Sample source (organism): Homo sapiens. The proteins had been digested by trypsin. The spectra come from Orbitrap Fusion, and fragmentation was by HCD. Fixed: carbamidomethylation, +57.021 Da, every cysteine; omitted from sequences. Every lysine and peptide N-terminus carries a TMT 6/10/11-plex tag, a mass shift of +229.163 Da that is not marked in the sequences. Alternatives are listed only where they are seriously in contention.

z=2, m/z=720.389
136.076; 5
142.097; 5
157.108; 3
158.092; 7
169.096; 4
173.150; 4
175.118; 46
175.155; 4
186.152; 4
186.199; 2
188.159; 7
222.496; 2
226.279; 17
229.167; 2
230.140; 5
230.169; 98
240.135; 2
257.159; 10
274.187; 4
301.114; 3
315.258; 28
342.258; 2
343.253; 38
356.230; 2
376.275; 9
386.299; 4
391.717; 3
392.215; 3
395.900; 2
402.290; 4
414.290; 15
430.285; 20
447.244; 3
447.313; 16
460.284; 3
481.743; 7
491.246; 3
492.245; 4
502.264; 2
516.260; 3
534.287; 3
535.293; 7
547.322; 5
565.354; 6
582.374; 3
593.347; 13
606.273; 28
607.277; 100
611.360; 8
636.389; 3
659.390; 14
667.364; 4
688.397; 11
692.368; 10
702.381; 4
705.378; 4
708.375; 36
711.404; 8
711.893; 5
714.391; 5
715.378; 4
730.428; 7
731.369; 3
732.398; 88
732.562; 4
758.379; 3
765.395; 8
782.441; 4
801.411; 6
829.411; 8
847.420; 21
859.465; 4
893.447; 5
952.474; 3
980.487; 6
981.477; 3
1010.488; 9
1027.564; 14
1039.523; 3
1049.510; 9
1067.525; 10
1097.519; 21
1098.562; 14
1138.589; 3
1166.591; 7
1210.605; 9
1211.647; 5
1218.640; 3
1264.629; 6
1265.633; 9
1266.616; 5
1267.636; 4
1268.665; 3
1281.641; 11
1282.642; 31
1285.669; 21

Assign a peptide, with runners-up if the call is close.
LSYN[+0.9840]GQSSVVR, probability 0.99

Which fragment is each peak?
* 175.118 = y1
* 274.187 = y2
* 460.284 = y4
* 547.322 = y5
* 732.398 = y7
* 847.420 = y8
* 1010.488 = y9
* 1097.519 = y10
* 343.253 = b1
* 430.285 = b2
* 593.347 = b3
* 708.375 = b4
* 765.395 = b5
* 893.447 = b6
* 980.487 = b7
* 1067.525 = b8
* 1166.591 = b9
* 157.108 = y1-H2O
* 158.092 = y1-NH3
* 257.159 = y2-NH3
* 356.230 = y3-NH3
* 714.391 = y7-H2O
* 715.378 = y7-NH3
* 829.411 = y8-H2O
* 1049.510 = b8-H2O
* 315.258 = a1
* 402.290 = a2
* 565.354 = a3
* 1039.523 = a8
* 1138.589 = a9
* 301.114 = internal N[+0.9840]GQ
* 136.076 = imm. Y
* 230.169 = cleaved tag

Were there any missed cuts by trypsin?
None were missed.

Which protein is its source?
Pseudouridylate synthase RPUSD2 (RPUSD2, Q8IZ73), residues 351 to 361.

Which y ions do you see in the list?
y1, y2, y4, y5, y7, y8, y9 and y10.